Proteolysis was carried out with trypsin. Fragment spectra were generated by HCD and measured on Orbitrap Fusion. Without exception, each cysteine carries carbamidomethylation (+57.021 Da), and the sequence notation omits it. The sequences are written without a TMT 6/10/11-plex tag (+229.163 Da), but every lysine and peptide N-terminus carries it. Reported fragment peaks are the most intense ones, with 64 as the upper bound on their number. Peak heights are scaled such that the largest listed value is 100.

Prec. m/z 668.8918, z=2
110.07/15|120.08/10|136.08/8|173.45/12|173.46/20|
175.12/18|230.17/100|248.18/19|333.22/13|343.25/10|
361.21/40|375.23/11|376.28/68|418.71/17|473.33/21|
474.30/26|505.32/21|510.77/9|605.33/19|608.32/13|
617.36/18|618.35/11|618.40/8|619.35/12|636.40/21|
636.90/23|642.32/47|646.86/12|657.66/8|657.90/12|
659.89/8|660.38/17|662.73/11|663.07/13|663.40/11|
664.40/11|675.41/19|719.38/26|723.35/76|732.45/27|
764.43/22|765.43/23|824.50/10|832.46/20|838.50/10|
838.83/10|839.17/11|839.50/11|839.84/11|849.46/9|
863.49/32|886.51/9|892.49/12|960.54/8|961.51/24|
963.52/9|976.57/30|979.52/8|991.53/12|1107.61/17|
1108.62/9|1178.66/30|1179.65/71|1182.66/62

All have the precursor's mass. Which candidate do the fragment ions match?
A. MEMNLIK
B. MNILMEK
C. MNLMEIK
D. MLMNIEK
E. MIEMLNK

Answer: D, MLMNIEK.

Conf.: 99%
Fragment ions:
mz,ion
230.17,tag ion
333.22,a1
361.21,b1
376.28,y1
474.30,b2
505.32,y2
605.33,b3
618.40,y3
659.89,prec-H2O++
660.38,prec-NH3++
719.38,b4
732.45,y4
832.46,b5
863.49,y5
961.51,b6
976.57,y6